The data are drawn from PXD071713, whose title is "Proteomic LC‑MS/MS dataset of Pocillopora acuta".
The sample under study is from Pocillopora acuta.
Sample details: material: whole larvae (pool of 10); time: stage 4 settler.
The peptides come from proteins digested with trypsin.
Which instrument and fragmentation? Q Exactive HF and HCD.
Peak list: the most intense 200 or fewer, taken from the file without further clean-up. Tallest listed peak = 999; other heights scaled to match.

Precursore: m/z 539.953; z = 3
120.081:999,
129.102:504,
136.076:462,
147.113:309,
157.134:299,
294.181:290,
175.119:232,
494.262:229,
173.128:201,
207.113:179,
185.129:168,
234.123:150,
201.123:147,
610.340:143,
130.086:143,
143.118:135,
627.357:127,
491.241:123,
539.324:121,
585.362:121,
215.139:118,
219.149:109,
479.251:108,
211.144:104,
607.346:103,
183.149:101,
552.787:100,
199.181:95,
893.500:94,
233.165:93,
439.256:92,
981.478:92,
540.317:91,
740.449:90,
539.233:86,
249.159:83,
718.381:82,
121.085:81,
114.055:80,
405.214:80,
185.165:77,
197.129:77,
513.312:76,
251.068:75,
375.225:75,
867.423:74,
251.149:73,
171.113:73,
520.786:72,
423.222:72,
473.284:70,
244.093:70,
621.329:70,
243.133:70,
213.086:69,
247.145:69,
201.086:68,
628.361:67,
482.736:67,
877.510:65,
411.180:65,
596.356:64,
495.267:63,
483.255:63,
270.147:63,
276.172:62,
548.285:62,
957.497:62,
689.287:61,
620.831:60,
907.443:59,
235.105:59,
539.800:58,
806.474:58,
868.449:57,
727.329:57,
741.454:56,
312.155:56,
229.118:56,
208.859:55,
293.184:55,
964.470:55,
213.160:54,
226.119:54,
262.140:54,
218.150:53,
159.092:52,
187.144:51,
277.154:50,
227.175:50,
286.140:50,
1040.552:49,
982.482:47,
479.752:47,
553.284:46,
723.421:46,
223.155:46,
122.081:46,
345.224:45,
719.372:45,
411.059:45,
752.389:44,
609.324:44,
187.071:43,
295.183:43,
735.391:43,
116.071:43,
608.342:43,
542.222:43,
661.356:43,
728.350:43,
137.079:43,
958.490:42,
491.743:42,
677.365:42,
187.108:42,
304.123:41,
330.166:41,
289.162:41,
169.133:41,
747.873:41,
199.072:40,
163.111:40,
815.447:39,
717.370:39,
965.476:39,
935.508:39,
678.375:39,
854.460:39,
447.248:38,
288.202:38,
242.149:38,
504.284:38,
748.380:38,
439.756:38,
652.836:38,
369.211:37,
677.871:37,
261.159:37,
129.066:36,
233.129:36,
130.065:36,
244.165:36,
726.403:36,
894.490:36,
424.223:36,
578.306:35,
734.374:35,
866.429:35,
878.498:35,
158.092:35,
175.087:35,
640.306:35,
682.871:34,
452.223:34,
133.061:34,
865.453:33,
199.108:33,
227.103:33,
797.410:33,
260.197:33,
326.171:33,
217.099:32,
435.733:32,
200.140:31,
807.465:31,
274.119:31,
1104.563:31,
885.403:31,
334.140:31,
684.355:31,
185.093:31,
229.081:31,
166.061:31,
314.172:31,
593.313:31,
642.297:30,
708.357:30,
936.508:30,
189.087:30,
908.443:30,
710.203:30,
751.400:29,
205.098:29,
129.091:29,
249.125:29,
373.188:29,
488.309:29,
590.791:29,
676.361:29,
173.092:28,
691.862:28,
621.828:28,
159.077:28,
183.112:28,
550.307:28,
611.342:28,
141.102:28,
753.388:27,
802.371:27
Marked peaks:
ion	m/z
y1	175.119
y2	288.202
y3	345.224
y4	473.284
y5	610.340
y6	723.421
y7(2+)	435.733
y8	957.497
y8(2+)	479.251
y9	1104.563
y9(2+)	552.787
y10(2+)	609.324
y11(2+)	652.836
y12(2+)	717.370
b2	185.129
b3	314.172
b6	661.356
y1-NH3	158.092
y5-NH3	593.313
y8-CH4SO	893.500
y9-CH4SO(2+)	520.786
y12-H2O(2+)	708.357
a2	157.134
internal LES-H2O	312.155
internal LES	330.166
imm(F)	120.081
imm(F) 13C	121.085
y8(2+) 13C	479.752
y9(2+) 13C	553.284
y5 13C	611.342
Best candidate: ALESLFSM[Oxidation]IHQGIR
Chance of being right: 99%
Other contenders: none
PTMs: oxidation on M8
Elemental formula: C71H116N20O21S
Theoretical neutral mass: 1616.8345 Da
Matched intensity: 22%
Cleavages seen: 12 of 13
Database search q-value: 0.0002
Order taken from the database: A1-L2